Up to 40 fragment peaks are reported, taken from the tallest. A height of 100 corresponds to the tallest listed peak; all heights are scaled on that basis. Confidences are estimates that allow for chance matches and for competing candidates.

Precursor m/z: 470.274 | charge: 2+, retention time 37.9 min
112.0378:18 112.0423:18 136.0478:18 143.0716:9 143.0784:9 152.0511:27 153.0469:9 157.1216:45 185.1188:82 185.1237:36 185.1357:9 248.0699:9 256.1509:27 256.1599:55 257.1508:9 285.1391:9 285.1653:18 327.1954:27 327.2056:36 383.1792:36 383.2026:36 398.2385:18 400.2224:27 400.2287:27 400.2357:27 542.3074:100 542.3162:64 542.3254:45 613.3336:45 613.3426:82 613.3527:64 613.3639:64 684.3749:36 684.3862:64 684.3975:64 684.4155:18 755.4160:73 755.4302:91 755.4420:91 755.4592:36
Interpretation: ALAAAAAPQR - 99%
Modified residues: none; Calculated mass: 938.5298 Da; Share of listed intensity explained: 27%; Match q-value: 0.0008; Protein match: tRNA pseudouridine(55) synthase (CHLRE_12g506900v5, A0A2K3D2W1); Residues whose order the peaks leave open: A1-L2, P8-R10
Ions assigned:
mz,ion
285.1653,y2-H2O
327.2056,b4
383.2026,y3-NH3
398.2385,b5
400.2287,y3
542.3074,y5
613.3426,y6
684.3749,y7
755.4160,y8

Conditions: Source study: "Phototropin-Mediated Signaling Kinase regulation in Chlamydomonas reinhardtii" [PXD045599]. This sample is of Chlamydomonas reinhardtii origin. Proteolysis: trypsin. The instrument used was TripleTOF 5600.